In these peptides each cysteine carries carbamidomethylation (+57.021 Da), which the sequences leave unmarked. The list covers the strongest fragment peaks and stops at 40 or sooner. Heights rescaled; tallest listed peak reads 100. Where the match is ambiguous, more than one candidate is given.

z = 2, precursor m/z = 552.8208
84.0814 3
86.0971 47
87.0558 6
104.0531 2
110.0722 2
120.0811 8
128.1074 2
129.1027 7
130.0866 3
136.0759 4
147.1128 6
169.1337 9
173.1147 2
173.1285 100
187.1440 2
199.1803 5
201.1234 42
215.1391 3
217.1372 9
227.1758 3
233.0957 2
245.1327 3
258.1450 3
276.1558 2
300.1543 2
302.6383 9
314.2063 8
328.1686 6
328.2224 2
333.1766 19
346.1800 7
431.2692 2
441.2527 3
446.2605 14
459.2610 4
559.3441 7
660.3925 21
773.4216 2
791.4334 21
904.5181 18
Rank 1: SLLMTLLGEK, secure
Calculated mass: 1103.6260 Da
Mass error: +0.9 ppm
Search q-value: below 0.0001
Source protein: Annexin (EmuJ_000041300, A0A087VX61)
Peak assignments: y1 147.1128, y2 276.1558, y3 333.1766, y4 446.2605, y5 559.3441, y6 660.3925, y7 791.4334, y8 904.5181, b2 201.1234, b3 314.2063, y1-H2O 129.1027, y1-NH3 130.0866, y2-H2O 258.1450, y7-H2O 773.4216, a2 173.1285, int. TL-CO 187.1440, int. LL-CO 199.1803, int. TL 215.1391, int. LM-CO 217.1372, int. LL 227.1758, int. MT 233.0957, int. LM 245.1327, int. LGE 300.1543, int. LMT-H2O 328.1686, int. TLL 328.2224, int. LMT 346.1800, int. LLMT 459.2610, immonium K-NH3 84.0814, immonium L/I 86.0971, immonium M 104.0531

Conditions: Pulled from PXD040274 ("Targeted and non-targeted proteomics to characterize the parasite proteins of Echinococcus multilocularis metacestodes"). organism=Echinococcus multilocularis. The study characterises the proteome of in vitro grown Echinococcus multilocularis metacestodes, comparing vesicle tissue, vesicle fluid and conditioned culture medium, plus vesicle fluid from infected mice, and uses targeted proteomics to follow uptake of HA-tagged antigen B subunits. Sample details: material: metacestode vesicle tissue; method: nanoLC C18, Q Exactive, data-dependent label-free. For digestion, trypsin was used. The spectra were recorded with HCD fragmentation.